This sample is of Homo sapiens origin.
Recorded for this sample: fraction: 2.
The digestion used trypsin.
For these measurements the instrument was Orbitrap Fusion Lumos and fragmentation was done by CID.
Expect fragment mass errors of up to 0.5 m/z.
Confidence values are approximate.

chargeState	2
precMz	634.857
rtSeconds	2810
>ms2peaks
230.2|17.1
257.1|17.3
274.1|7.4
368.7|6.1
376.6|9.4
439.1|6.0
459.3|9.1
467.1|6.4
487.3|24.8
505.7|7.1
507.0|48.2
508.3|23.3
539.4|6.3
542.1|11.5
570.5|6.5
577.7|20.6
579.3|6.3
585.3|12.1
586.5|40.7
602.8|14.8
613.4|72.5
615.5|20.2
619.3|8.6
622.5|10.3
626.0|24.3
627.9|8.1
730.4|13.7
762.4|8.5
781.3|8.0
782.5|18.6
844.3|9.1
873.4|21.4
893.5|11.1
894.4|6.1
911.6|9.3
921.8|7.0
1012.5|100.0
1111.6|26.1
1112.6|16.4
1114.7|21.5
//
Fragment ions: 376.6 y1, 911.6 y6, 893.5 b7, 619.3 y3-NH3, 615.5 b5-H2O, 487.3 b3-H2O or y2-H2O, 626.0 parent-H2O^2+, 894.4 b7 iso1
Peptide matches:
  (tmt)-AGFGAMEK(tmt) (85%)
Modifications: a TMT 6/10/11-plex tag on the N-terminus and a TMT 6/10/11-plex tag on K8
Molecular formula: C51[13C]8H95N11[15N]2O15S
Backbone bonds with an ion: 2 of 7
Observed mass: 1267.699 Da